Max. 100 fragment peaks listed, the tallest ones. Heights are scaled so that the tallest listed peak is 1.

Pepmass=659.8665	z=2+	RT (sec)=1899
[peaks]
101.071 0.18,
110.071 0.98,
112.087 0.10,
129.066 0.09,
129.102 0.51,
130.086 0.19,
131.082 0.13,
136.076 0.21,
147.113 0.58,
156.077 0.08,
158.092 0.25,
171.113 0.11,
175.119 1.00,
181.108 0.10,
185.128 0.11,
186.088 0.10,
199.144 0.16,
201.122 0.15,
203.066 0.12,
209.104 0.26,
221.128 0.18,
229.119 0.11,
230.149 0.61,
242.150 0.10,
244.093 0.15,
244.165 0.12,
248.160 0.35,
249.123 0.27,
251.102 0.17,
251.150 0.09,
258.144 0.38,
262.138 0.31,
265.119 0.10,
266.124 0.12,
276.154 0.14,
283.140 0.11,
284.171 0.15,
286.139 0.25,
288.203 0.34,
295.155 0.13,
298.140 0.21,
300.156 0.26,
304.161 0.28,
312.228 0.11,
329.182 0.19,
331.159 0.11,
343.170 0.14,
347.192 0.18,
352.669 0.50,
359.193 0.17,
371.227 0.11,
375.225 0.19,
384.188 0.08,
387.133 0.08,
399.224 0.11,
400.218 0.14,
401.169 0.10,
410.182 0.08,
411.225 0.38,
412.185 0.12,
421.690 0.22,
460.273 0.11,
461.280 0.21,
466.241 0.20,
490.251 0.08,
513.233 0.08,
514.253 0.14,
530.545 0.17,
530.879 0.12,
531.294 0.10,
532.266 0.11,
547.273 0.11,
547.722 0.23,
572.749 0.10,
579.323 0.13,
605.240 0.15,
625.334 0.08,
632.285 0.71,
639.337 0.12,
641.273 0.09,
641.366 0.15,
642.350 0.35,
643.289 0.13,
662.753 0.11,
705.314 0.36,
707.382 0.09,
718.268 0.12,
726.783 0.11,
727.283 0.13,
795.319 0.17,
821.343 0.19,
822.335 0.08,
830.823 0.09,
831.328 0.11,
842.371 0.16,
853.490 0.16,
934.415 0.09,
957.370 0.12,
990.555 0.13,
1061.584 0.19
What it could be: {"[+57.0215]-TVAHIQTVQHK": "45%"}
Precursor neutral mass: 1317.718 Da
Assigned peaks: 101.071 Q immonium, 110.071 H immonium, 129.102 y(1)-H2O, 130.086 y(1)-NH3, 131.082 a(1), 147.113 y(1), 230.149 a(2), 258.144 b(2), 284.171 y(2), 329.182 b(3), 466.241 b(4), 531.294 y(9)^2, 579.323 b(5), 707.382 b(6), 853.490 y(7), 990.555 y(8), 1061.584 y(9)

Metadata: Organism of origin: Mus musculus. The sample: genotype: wild type. The proteins had been digested by trypsin. Acquired on Q Exactive Plus with HCD.